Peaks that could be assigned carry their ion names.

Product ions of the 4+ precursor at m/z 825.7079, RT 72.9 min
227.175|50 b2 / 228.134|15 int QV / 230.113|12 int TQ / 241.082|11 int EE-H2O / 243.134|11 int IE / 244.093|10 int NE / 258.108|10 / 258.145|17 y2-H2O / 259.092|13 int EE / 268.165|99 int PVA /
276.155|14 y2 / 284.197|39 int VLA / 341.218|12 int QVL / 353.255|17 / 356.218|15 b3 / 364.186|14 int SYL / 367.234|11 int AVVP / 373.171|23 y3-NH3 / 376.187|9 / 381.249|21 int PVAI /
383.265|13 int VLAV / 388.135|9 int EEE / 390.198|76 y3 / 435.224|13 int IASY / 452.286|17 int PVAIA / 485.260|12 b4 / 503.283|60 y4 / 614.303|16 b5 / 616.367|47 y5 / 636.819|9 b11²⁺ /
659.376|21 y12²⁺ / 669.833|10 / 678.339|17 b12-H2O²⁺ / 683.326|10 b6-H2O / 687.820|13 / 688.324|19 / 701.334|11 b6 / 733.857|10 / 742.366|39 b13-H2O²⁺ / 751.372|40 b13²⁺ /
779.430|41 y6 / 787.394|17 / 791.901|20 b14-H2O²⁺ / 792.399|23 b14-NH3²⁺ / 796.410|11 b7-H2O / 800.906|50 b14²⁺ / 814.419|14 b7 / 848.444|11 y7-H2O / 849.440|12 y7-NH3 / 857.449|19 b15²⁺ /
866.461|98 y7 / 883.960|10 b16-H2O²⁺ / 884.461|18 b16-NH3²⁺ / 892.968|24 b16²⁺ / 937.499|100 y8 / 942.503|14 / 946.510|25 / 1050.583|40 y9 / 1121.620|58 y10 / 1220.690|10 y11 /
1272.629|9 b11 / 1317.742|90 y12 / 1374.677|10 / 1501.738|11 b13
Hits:
1. LIEEESLKDNTTQVLAVVPVAIASYLLNEK (very strong)
PTMs: none
Monoisotopic mass: 3298.7912 Da
Precursor mass error: +3.4 ppm
Backbone bonds with an ion: 22 of 29
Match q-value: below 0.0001
Protein match: Ribonuclease E (rne, B6EIZ2)
Organism: Aliivibrio salmonicida

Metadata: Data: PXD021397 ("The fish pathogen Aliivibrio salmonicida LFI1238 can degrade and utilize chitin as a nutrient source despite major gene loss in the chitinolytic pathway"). Source organism: Aliivibrio salmonicida LFI1238. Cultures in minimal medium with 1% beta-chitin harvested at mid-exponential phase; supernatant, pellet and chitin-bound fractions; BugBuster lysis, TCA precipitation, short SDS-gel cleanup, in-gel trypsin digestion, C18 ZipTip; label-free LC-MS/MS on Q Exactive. Conditions of this sample: strain: LFI1238; medium: minimal medium with 1% beta-chitin as sole carbon source; time: mid-exponential phase. enzyme=trypsin. MS2 spectra: HCD, acquired on Q Exactive.